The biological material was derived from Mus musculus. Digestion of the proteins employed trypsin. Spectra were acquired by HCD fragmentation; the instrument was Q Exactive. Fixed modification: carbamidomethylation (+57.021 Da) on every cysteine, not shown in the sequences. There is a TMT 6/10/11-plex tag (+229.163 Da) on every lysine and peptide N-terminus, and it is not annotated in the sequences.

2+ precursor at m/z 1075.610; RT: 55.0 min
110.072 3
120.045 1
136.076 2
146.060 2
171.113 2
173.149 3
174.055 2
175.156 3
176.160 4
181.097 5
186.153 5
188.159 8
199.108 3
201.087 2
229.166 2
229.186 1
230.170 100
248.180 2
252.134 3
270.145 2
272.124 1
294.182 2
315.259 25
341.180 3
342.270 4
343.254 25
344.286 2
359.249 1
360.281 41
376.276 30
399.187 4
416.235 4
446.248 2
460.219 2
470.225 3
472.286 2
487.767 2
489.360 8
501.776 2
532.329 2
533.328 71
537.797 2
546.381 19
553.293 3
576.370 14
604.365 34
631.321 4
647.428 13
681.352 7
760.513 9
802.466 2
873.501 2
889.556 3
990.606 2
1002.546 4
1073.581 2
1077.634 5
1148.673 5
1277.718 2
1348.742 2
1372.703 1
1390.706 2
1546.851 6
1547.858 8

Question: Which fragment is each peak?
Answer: y1+ +K (376.276); y2+ +L (489.360); y3+ +G (546.381); y4+ +T (647.428); y5+ +L (760.513); y6+ +E (889.556); y7+ +T (990.606); y8+ +S (1077.634); y9+ +A (1148.673); y10+ +E (1277.718); y11+ +A (1348.742); y13+ +PT (1546.851); b1+ +I (343.254); b2+ +W[Trp->Kynurenin] (533.328); b3+ +A (604.365); b5+ +PT (802.466); b6+ +A (873.501); b7+ +E (1002.546); b8+ +A (1073.581); b11+ +STE (1390.706); y1-NH3+ (359.249); b11-H2O+ (1372.703); a1+ (315.259); a3+ (576.370); internal GL (171.113); internal PT-H2O (181.097); internal PT (199.108); internal AE (201.087); internal APT-H2O (252.134); internal APT (270.145); internal AEA (272.124); internal APTA (341.180); internal PTAE (399.187); internal W[Trp->Kynurenin]APT (460.219); internal PTAEA (470.225); tag ion (230.170); y13+ isotope (1547.858)

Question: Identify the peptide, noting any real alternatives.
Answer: IW[Trp->Kynurenin]APTAEASTELTGLK (confidence 0.90)

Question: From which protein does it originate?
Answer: DDB1- and CUL4-associated factor 8 (Dcaf8, Q8N7N5), residues 498 to 513.

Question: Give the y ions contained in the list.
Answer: y1, y2, y3, y4, y5, y6, y7, y8, y9, y10, y11 and y13.

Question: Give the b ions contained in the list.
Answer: b1, b2, b3, b5, b6, b7, b8 and b11.

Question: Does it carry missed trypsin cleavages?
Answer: Missed cleavages: none.